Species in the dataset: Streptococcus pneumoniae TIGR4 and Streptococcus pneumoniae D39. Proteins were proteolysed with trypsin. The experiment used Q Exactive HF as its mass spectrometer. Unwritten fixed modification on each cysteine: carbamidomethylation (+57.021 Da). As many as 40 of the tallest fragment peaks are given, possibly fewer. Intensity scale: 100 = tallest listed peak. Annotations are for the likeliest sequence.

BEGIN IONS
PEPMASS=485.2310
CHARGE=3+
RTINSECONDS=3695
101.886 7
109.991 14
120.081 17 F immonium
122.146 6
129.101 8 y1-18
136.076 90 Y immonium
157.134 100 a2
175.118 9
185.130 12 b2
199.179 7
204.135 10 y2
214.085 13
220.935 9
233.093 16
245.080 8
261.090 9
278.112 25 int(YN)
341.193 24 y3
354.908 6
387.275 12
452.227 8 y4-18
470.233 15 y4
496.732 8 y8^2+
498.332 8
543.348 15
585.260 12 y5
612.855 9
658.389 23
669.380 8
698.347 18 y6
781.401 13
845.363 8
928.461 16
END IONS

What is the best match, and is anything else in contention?
AIYNFM[Oxidation]LDEHGK (very high)

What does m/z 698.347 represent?
m/z 698.347 is labelled y6, which refers to the last 6 residues (LDEHGK), charge 1+.